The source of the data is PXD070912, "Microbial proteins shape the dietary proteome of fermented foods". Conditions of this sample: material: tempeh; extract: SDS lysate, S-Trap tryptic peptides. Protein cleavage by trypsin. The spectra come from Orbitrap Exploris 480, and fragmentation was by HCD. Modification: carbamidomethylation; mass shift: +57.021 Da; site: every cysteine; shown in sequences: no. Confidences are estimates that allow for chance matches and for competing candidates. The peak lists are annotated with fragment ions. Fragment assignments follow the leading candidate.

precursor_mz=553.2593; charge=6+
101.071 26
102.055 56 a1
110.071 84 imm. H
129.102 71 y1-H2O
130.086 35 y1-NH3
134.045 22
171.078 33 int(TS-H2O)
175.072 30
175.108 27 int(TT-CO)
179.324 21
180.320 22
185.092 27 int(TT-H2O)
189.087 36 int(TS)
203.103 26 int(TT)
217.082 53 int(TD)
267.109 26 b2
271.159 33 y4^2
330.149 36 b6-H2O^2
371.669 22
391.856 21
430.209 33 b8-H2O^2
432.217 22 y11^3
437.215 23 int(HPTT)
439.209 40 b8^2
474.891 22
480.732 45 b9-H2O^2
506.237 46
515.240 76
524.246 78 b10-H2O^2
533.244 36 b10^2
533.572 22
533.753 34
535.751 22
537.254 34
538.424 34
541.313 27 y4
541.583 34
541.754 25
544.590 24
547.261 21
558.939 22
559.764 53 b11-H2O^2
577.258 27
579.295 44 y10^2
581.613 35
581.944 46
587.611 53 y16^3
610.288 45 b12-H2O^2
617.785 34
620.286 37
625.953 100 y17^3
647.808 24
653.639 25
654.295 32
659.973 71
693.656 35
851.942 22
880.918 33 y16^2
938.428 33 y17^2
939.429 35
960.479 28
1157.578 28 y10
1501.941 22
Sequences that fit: {"EHAHTTTVTSATTTDSGANHHPTTTTDHEKK": "high"}
Calculated monoisotopic mass: 3313.5196 Da; Mass error: -2.2 ppm; Bonds covered: 8 of 30; Neutral mass: 3313.512 Da; Order not shown by the fragments: E1-H2, A3-V8, T9-S10, A11-T14, S16-H20, P22-D27, H28-K31